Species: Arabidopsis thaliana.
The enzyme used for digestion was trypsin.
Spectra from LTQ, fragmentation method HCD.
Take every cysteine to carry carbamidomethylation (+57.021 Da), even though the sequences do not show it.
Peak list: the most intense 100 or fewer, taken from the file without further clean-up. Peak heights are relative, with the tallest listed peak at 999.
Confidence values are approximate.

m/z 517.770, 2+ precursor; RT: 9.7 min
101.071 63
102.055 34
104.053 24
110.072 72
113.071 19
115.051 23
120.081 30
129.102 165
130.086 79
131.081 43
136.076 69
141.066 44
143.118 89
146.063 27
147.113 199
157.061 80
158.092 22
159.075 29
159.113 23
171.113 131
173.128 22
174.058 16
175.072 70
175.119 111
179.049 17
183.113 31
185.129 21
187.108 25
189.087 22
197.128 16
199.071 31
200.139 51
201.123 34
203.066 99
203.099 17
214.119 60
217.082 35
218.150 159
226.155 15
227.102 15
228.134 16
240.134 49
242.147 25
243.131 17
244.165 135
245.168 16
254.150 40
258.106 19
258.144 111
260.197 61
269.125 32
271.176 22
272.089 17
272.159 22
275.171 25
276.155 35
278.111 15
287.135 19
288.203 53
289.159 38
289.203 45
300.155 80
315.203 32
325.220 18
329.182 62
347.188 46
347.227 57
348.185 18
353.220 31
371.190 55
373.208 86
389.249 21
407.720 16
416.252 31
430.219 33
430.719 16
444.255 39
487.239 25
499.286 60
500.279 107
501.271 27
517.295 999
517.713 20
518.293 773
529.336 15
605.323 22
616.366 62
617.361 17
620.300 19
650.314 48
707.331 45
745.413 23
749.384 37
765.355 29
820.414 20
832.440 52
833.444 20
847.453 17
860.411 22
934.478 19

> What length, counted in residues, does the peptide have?
11 residues in total.

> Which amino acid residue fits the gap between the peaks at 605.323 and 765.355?
Gap 160.032: cysteine (C) with carbamidomethylation, residue mass 160.031.

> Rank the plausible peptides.
1. VAVCGTVGSGK (99%)

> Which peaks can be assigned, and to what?
129.102 is y(1)-H2O; 130.086 is y(1)-NH3; 143.118 is a(2); 147.113 is y(1); 171.113 is b(2); 187.108 is y(2)-NH3; 348.185 is y(4); 430.219 is b(4); 487.239 is b(5); 605.323 is y(7); 765.355 is y(8)
Likely also present: SDSESITAPK [z=2] - 203.066 is b(2); 244.165 is y(2); 315.203 is y(3); 416.252 is y(4); 529.336 is y(5); 616.366 is y(6); 745.413 is y(7); 832.440 is y(8)